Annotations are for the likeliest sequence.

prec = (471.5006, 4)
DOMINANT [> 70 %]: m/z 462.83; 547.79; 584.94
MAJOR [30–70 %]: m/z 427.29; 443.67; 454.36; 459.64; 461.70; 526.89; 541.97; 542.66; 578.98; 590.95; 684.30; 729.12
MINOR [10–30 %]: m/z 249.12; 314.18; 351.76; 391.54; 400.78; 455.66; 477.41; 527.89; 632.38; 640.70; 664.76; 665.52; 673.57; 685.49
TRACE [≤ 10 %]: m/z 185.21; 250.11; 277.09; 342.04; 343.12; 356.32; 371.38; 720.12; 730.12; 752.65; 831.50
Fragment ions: 185.21 y1 +R(+10.01), 314.18 y2 +E, 427.29 y3 +L, 684.30 y5 +EQ, 831.50 y6 +F, 640.70 y10 2+, 752.65 y12 2+ +HS, 547.79 y13 3+ +H, 477.41 b8 2+, 526.89 b9 2+ +V, 351.76 b9 3+, 400.78 b10 3+ +F, 664.76 b11 2+ +E, 443.67 b11 3+, 729.12 b12 2+ +Q, 590.95 y9 2+ or y14 3+, 685.49 y5 13C
Suggested sequence: IEHHSVLHVFEQLER(+10.01)
Reliability: confident
Modifications: a heavy SILAC label on R15
Molecular formula: C78[13C]6H129N21[15N]4O24
Theoretical neutral mass: 1881.9725 Da
Intensity explained: 46%
Bond coverage: 10 of 14
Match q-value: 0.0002
Observed mass: 1881.973 Da
Residues the ladder does not order: I1-E2, H4-S5, V6-H8

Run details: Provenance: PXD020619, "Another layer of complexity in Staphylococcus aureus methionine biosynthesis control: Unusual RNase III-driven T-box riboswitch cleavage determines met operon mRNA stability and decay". Source species: Staphylococcus aureus subsp. aureus str. Newman. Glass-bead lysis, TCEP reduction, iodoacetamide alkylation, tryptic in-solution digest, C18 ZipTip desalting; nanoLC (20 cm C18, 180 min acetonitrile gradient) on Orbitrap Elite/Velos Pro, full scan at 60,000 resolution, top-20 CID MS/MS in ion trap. Sample conditions: strain: Newman; material: cells; medium: chemically defined medium without methionine; treatment: methionine addition after methionine deprivation; dose: 10 mM methionine. Proteins were cut into peptides with trypsin. Expect fragment mass errors of up to 0.5 m/z.